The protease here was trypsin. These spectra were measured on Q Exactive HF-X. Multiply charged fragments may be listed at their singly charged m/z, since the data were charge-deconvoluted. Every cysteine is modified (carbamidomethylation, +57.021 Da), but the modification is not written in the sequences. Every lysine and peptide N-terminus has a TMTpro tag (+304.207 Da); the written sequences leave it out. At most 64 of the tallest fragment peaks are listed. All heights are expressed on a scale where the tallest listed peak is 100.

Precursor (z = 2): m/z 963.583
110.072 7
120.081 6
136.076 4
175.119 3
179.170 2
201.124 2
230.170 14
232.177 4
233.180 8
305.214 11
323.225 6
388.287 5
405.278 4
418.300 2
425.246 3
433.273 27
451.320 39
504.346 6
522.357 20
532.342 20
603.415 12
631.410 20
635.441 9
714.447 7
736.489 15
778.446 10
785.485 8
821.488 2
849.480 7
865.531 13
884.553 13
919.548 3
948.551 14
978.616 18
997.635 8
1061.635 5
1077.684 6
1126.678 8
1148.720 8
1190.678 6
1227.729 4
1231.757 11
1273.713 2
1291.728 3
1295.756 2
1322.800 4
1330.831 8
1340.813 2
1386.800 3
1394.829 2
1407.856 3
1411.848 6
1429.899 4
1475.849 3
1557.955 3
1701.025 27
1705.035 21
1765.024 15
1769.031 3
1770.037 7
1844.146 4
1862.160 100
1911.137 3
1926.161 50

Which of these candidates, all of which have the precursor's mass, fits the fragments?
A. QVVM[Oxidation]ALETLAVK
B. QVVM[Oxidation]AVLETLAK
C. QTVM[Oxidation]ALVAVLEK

The answer is B, QVVM[Oxidation]AVLETLAK. How many b and y ions does each candidate match? 11 for A, 20 for B and 3 for C.

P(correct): 99%
Annotated peaks: 305.21 [intact tag], 405.28 [a1], 433.27 [b1], 451.32 [y1], 504.35 [a2], 522.36 [y2], 532.34 [b2], 603.42 [a3], 631.41 [b3], 635.44 [y3], 714.45 [b4-CH4SO], 736.49 [y4], 778.45 [b4], 785.49 [b5-CH4SO], 821.49 [a5], 849.48 [b5], 865.53 [y5], 884.55 [b6-CH4SO], 948.55 [b6], 978.62 [y6], 997.64 [b7-CH4SO], 1061.64 [b7], 1077.68 [y7], 1126.68 [b8-CH4SO], 1148.72 [y8], 1190.68 [b8], 1227.73 [b9-CH4SO], 1231.76 [y9-CH4SO], 1273.71 [b9-H2O], 1291.73 [b9], 1295.76 [y9], 1330.83 [y10-CH4SO], 1340.81 [b10-CH4SO], 1386.80 [b10-H2O], 1394.83 [y10], 1411.85 [b11-CH4SO], 1429.90 [y11-CH4SO], 1475.85 [b11], 1926.16 [p]